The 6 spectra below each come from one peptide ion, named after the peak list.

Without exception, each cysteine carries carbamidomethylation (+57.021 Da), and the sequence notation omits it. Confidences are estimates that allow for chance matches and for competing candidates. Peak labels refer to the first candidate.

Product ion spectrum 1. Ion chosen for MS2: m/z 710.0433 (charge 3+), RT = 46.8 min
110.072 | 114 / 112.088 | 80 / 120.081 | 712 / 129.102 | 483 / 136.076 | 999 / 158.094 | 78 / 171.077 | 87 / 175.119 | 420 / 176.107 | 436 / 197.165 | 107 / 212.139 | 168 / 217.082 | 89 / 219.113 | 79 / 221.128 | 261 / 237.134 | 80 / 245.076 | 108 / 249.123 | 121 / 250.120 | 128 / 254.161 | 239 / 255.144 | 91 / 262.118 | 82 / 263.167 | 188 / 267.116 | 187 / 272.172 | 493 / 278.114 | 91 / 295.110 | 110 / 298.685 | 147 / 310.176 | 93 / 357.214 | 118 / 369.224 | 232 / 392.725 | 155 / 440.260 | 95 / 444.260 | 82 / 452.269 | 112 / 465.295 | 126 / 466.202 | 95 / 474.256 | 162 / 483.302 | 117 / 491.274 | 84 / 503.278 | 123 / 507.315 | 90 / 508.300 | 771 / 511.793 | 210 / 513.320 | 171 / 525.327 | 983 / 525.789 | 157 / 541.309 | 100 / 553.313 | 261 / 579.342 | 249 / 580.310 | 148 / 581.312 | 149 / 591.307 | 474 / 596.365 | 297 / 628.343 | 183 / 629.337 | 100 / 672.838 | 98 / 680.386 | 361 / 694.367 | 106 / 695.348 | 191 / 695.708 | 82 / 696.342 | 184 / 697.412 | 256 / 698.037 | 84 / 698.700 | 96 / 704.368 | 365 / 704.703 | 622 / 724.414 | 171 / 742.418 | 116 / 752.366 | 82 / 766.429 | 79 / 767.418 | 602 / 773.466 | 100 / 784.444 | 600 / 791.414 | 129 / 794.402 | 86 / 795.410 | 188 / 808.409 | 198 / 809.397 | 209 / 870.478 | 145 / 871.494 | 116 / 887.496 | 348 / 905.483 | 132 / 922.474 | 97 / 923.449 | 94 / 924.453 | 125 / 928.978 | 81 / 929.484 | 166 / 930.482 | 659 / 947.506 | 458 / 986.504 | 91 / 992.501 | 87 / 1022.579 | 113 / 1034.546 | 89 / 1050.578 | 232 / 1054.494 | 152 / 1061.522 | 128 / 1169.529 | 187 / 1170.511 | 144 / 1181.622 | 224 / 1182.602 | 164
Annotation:
y1 +R	175.119
y2 +P	272.172
y4 +PR	525.327
y4++	263.167
y5 +A	596.365
y5++	298.685
y6 +T	697.412
y7 +S	784.444
y7++	392.725
y8 +Y	947.506
y8++	474.256
y13++	808.409
b3 +KID	357.214
b4 +R	513.320
b6 +LF	773.466
b7++ +N	444.260
b8 +Y	1050.578
b8++	525.789
b9 +M	1181.622
b9++	591.307
b10++ +Y	672.838
b15++	928.978
y1-NH3	158.094
y2-H2O	254.161
y2-NH3	255.144
y4-H2O	507.315
y4-NH3	508.300
y5-NH3	579.342
y6-NH3	680.386
y7-H2O	766.429
y7-NH3	767.418
y8-H2O	929.484
y8-NH3	930.482
y9-NH3	1061.522
b7-NH3	870.478
a8	1022.579
precursor-NH3+++	704.368
int(NY-CO)	250.120
int(FN)	262.118
int(YM-CO)	267.116
int(NY)	278.114
int(YM)	295.110
imm(R-NH3)	112.088
imm(F)	120.081
imm(Y)	136.076
precursor-NH3+++ isotope	704.703
Leading candidate: KIDRLFNYMYSTAPRPR
Reliability: 99%
Other candidates: -
PTMs: none
Explained intensity: 63%
Bonds covered: 12 of 16
Order not shown by the fragments: K1-D3, L5-F6, P14-R15

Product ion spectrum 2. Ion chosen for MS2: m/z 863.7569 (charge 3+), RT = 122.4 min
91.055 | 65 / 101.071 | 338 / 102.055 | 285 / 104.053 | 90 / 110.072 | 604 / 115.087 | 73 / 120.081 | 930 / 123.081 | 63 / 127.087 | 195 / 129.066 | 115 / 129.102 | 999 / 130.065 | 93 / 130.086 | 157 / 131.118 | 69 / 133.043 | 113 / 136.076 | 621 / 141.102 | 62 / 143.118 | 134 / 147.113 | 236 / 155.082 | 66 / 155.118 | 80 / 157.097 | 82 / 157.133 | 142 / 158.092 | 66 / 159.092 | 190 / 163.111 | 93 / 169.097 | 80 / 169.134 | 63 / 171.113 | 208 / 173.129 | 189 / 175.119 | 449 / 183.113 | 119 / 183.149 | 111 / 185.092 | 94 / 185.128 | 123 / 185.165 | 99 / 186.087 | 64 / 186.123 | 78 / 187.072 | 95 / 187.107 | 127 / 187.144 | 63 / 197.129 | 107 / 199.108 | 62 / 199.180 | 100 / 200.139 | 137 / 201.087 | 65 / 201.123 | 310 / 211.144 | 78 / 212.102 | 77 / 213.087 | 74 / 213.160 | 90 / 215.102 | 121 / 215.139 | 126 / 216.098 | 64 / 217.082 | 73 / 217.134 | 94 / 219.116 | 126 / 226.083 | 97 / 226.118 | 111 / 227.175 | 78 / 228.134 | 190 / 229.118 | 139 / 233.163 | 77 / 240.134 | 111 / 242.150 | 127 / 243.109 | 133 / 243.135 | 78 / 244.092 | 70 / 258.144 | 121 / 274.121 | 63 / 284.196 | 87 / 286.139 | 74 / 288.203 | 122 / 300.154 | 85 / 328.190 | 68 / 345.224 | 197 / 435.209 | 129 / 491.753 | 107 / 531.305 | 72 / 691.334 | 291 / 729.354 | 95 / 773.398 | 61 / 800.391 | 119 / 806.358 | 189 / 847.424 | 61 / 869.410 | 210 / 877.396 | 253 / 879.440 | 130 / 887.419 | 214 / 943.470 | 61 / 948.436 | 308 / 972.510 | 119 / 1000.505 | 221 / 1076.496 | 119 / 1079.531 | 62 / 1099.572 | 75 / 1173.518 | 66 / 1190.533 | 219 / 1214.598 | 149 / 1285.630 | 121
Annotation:
y1 +R	175.119
y2 +I	288.203
y3 +G	345.224
y4 +W	531.305
y5 +C	691.334
y6 +D	806.358
y7 +A	877.396
y8 +A	948.436
y9 +Q	1076.496
y10 +N	1190.533
b6	729.354
b7 +A	800.391
b8 +S	887.419
b9 +I	1000.505
b10 +V	1099.572
b11 +D	1214.598
b12 +A	1285.630
y1-NH3	158.092
y10-NH3	1173.518
b8-H2O	869.410
b8-H2O++	435.209
b9-H2O++	491.753
b16-H2O++	847.424
a1	102.055
a9	972.510
int(VDA)	286.139
int(DAI)	300.154
imm(Q)	101.071
imm(C(cam))	133.043
imm(W)	159.092
Leading candidate: ERESLNASIVDAINQAADCWGIR as its M+1 isotope
Reliability: 90%
Other candidates: -
PTMs: only the fixed ones
Explained intensity: 33%
Bonds covered: 17 of 22
Order not shown by the fragments: E1-N6

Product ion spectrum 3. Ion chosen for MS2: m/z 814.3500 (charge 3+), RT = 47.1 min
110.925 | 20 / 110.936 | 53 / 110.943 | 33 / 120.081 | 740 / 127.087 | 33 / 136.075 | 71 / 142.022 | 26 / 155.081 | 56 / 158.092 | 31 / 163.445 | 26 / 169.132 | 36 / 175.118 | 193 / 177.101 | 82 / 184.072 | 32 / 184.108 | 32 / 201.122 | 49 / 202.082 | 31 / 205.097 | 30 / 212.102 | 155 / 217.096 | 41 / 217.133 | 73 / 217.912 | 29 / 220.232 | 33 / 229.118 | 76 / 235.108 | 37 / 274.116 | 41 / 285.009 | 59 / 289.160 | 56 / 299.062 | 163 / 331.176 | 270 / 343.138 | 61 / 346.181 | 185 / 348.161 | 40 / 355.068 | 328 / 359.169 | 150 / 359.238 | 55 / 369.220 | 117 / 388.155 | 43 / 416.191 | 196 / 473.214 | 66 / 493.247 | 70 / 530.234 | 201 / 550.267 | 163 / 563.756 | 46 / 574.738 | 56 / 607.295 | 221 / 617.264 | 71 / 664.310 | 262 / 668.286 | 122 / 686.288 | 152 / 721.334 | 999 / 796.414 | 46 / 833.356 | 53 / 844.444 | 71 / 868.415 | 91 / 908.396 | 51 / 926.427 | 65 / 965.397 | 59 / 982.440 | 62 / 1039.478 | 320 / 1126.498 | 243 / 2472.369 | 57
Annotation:
y1 +R	175.118
y3 +GG	289.160
y4 +G	346.181
y5 +F	493.247
y6 +G	550.267
y7 +G	607.295
y8 +G	664.310
y9 +G	721.334
y10 +F	868.415
y12 +GG	982.440
y13 +G	1039.478
y14 +S	1126.498
y14++	563.756
y1-NH3	158.092
y11-NH3	908.396
b4-H2O	343.138
int(GF-CO)	177.101
int(GGS-H2O)	184.072
int(GGS)	202.082
int(GF)	205.097
int(SF-H2O)	217.096
int(SF)	235.108
imm(F)	120.081
Leading candidate: [Acetyl]-GGGFGGGSSFGGGSGFSGGGFGGGGFGGGR
Reliability: 90%
Other candidates: -
PTMs: acetylation on the N-terminus
Explained intensity: 55%
Bonds covered: 12 of 29
Order not shown by the fragments: G1-F16

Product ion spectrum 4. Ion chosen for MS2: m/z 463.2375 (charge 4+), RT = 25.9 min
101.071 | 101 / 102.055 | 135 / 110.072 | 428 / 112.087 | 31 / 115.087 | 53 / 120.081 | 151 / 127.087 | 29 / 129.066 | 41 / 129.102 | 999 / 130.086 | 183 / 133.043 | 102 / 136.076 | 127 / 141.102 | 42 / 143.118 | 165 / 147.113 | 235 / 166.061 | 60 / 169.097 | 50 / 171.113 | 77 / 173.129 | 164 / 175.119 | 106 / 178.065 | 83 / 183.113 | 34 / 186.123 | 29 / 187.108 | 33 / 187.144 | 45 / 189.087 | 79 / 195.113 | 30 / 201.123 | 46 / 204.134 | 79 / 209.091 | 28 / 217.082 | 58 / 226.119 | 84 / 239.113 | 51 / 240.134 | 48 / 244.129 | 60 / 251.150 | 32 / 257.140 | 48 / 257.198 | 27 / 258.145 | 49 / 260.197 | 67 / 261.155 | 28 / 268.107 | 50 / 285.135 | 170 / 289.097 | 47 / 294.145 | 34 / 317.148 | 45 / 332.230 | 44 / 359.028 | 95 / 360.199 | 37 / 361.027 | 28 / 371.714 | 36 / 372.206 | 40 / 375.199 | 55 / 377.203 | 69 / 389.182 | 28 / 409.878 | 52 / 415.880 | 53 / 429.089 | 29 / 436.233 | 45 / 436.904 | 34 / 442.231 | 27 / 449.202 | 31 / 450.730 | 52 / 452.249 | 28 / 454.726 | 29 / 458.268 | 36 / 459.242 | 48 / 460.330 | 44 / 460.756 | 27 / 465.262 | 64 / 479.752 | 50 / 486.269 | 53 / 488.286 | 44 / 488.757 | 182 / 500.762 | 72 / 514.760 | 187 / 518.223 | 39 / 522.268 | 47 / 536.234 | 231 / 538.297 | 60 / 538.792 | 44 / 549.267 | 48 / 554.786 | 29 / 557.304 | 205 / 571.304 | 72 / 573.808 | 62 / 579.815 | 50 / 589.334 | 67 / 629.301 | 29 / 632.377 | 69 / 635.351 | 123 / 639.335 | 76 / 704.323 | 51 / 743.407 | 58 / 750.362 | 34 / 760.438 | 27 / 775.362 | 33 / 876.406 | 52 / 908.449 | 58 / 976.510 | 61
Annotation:
y1 +K	147.113
y2 +G	204.134
y3 +K	332.230
y4 +K	460.330
y6 +GD	632.377
y7 +Q	760.438
y9 +SE	976.510
y9++	488.757
y10++ +V	538.297
y11++ +A	573.808
b2 +DK	244.129
b4 +YE	536.234
b5++ +P	317.148
b6 +A	704.323
b7 +A	775.362
y1-H2O	129.102
y1-NH3	130.086
y2-H2O	186.123
y2-NH3	187.108
y7-NH3	743.407
y7-H2O++	371.714
y7-NH3++	372.206
y8-H2O++	436.233
y9-H2O++	479.752
b2-H2O	226.119
b3-H2O	389.182
b4-H2O	518.223
b12-H2O++	629.301
int(PAA)	240.134
int(AVS)	258.145
imm(Q)	101.071
imm(E)	102.055
imm(Y)	136.076
Leading candidate: DKYEPAAVSEQGDKKGK
Reliability: 99%
Other candidates: -
PTMs: none
Explained intensity: 43%
Bonds covered: 12 of 16
Order not shown by the fragments: D1-K2, Y3-E4, S9-E10, G12-D13

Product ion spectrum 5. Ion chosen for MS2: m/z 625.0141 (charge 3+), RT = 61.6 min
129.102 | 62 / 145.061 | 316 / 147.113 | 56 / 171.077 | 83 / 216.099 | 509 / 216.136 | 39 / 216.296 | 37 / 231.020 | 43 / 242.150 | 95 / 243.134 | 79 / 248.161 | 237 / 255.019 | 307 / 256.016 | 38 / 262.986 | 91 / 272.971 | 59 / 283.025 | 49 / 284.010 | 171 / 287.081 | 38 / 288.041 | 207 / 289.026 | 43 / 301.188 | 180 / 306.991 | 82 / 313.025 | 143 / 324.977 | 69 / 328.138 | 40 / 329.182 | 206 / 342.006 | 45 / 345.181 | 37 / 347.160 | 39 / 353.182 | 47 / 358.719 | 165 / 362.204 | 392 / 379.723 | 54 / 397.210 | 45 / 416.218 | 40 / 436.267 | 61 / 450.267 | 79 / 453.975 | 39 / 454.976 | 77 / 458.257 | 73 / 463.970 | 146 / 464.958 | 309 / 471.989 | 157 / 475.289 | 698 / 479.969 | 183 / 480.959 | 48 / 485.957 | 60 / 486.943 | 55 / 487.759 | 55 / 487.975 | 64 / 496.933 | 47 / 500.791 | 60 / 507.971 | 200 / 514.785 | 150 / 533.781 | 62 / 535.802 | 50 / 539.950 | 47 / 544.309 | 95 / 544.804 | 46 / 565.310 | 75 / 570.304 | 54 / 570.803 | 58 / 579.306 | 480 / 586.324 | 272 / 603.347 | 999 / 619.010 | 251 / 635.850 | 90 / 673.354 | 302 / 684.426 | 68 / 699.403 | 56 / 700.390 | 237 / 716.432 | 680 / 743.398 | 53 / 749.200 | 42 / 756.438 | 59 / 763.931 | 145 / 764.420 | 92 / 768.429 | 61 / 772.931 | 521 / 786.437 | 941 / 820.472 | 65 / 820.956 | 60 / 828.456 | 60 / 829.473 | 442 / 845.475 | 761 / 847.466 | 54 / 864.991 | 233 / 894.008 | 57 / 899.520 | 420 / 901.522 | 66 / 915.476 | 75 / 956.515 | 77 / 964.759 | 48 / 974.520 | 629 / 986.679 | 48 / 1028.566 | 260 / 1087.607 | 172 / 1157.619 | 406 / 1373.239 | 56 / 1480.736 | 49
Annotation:
y1 +K	147.113
y2 +T	248.161
y3 +N	362.204
y4 +L	475.289
y5 +Q	603.347
y6 +L	716.432
y6++	358.719
y7 +E	845.475
y8 +E	974.520
y8++	487.759
y9 +L	1087.607
y13++	772.931
y14++ +L	829.473
y15++ +A	864.991
b2 +SG	145.061
b3 +A	216.099
b4 +L	329.182
b5 +S	416.218
b6 +K	544.309
b7 +E	673.354
b8 +I	786.437
b9 +L	899.520
b9++	450.267
b10 +E	1028.566
b10++	514.785
b11 +E	1157.619
b11++	579.306
b12++ +L	635.850
y1-H2O	129.102
y3-NH3	345.181
y4-NH3	458.257
y5-NH3	586.324
y6-NH3	699.403
y7-NH3	828.456
y8-H2O	956.515
y13-H2O++	763.931
y13-NH3++	764.420
y14-H2O++	820.472
y14-NH3++	820.956
b8-H2O	768.429
b11-H2O++	570.304
a4	301.188
precursor-H2O+++	619.010
int(SK)	216.136
int(LQ)	242.150
int(EI)	243.134
b11-H2O++ isotope	570.803
Leading candidate: SGALSKEILEELQLNTK
Reliability: 99%
Other candidates: -
PTMs: none
Explained intensity: 73%
Bonds covered: 15 of 16
Order not shown by the fragments: S1-G2

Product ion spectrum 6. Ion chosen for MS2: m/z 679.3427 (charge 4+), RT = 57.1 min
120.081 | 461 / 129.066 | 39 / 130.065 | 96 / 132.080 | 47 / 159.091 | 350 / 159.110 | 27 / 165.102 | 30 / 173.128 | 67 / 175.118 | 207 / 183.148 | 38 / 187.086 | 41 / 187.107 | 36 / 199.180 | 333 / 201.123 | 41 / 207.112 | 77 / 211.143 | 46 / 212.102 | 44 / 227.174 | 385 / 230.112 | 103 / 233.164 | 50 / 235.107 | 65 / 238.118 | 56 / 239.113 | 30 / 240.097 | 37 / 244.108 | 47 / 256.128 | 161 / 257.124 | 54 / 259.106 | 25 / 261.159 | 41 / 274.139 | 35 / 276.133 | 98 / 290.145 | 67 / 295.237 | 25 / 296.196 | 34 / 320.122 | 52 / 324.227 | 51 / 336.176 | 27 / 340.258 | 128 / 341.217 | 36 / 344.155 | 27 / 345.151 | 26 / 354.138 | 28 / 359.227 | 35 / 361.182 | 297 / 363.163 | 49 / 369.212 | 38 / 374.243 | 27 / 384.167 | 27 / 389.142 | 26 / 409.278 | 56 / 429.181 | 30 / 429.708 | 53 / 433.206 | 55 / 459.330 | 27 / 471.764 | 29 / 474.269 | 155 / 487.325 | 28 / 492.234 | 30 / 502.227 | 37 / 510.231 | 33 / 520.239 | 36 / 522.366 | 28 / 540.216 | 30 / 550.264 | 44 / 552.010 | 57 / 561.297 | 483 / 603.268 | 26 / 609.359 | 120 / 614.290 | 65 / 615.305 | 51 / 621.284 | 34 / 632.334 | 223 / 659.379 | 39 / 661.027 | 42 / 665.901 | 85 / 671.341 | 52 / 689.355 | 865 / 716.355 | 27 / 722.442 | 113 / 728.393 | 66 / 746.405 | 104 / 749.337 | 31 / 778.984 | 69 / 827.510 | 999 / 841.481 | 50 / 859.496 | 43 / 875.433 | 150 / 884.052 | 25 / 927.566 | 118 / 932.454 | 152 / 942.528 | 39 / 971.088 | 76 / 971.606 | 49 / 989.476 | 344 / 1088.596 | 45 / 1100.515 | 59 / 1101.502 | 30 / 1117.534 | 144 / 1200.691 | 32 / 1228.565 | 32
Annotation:
y1 +R	175.118
y2 +D	290.145
y3 +A	361.182
y4 +L	474.269
y5 +S	561.297
y6 +A	632.334
y7 +G	689.355
y8 +W	875.433
y9 +G	932.454
y10 +G	989.476
y11 +Q	1117.534
b2 +LL	227.174
b3 +L	340.258
b4 +F	487.325
b6 +GD	659.379
b7 +S	746.405
b8 +I	859.496
b10 +TQ	1088.596
y3-NH3	344.155
y6-NH3	615.305
y7-H2O	671.341
y7-H2O++	336.176
y8-NH3++	429.708
y11-NH3	1100.515
y11-H2O++	550.264
y12-NH3	1228.565
y12-H2O++	614.290
b7-H2O	728.393
b8-H2O	841.481
b9-H2O	942.528
a2	199.180
a4	459.330
int(GA)	129.066
int(SI-CO)	173.128
int(SI)	201.123
int(FS-CO)	207.112
int(TQ-H2O)	212.102
int(TQ)	230.112
int(LF-CO)	233.164
int(FS)	235.107
int(GW)	244.108
int(QQ)	257.124
int(LF)	261.159
int(QF)	276.133
int(FGD)	320.122
int(QFS)	363.163
int(LLF)	374.243
int(LFGD)	433.206
int(QFSF)	510.231
imm(F)	120.081
imm(W)	159.091
Leading candidate: LLLFGDSITQFSFQQGGWGASLADR
Reliability: 99%
Other candidates: -
PTMs: none
Explained intensity: 67%
Bonds covered: 18 of 24
Order not shown by the fragments: G5-D6, T9-Q10, F11-Q14

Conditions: Sample origin: Homo sapiens. enzyme=trypsin. Fragmentation by HCD.